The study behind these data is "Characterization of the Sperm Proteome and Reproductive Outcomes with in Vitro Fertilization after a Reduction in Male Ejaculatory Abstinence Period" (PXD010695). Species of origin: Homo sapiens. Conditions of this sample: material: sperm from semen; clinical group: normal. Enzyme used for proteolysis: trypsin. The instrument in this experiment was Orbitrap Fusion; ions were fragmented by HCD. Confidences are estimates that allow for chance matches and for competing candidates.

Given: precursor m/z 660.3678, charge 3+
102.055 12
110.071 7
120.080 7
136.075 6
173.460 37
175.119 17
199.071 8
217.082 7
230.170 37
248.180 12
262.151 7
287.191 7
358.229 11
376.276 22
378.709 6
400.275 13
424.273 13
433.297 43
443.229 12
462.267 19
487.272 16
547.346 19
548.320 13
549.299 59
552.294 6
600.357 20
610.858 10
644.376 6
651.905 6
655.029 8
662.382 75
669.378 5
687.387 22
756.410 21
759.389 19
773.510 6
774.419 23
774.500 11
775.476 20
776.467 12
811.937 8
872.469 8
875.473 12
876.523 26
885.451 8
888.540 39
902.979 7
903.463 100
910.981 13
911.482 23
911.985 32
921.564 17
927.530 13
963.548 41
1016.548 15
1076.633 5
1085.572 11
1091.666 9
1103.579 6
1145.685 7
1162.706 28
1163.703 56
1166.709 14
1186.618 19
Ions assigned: Imm-E at 102.055, y1 at 175.119, internal SE-H2O at 199.071, internal SE at 217.082, cleaved tag at 230.170, y2 at 262.151, b1 at 358.229, y4 at 462.267, b2 at 487.272, y5 at 549.299, b3 at 600.357, y6-H2O at 644.376, y6 at 662.382, b4-H2O at 669.378, b4 at 687.387, b5-H2O at 756.410, b5 at 774.419, a6 at 875.473, y8 at 876.523, b6-H2O at 885.451, b6 at 903.463, y9 at 963.548, b7 at 1016.548, y10 at 1076.633, b8-H2O at 1085.572, b8 at 1103.579, b9-H2O at 1186.618
Putative peptide: [TMT6plex]-QELSSELSTLLSSLSR (99%)
Theoretical neutral mass: 1978.0785 Da; Matched intensity: 51%; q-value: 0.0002; Protein: Nucleoporin NUP188 (NUP188, Q5SRE5); Position in protein: 1685-1700; Taxon: Homo sapiens; Residues whose order the peaks leave open: T9-L10, S13-L14
Probable second peptide in the scan: [TMT6plex]-GLFIIDGK[TMT6plex], charge 2, m/z 660.92; its peaks: y1 at 376.276, b2 at 400.275, y2 at 433.297, b3 at 547.346, y3 at 548.320, b5 at 773.510, b6 at 888.540, y6 at 921.564